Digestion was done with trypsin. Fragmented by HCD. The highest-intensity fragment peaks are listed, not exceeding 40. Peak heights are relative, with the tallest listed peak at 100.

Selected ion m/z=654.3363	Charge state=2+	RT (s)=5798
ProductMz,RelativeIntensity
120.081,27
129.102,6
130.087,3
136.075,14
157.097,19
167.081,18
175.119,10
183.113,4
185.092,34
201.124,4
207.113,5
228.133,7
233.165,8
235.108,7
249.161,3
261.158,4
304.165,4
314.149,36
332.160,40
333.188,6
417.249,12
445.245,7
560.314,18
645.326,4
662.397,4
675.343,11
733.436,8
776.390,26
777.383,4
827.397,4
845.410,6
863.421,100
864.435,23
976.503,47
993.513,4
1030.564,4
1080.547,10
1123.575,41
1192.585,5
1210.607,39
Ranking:
1. PSFLSTDNIGTR | very high
Modifications: none
Chemical formula: C56H90N16O20
Monoisotopic mass: 1306.6517 Da
Mass error: +4.8 ppm
Bond coverage: 9 of 11
Order not shown by the fragments: N8-I9, G10-T11
Assigned peaks:
- 863.421: y8
- 976.503: y9
- 1123.575: y10
- 332.160: b3
- 1210.607: y11
- 314.149: b3-H2O
- 185.092: b2
- 120.081: imm(F)
- 776.390: y7
- 157.097: a2
- 167.081: b2-H2O
- 560.314: y5
- 417.249: a4
- 675.343: y6
- 175.119: y1
- 233.165: internal-FL-CO
- 228.133: internal-NI
- 445.245: b4
- 235.108: internal-SF
- 845.410: y8-H2O
- 333.188: y3
- 1192.585: y11-H2O
- 207.113: internal-SF-CO
- 183.113: internal-LS-H2O
- 304.165: a3
- 261.158: internal-FL
- 645.326: parent-H2O(2+)
- 201.124: internal-LS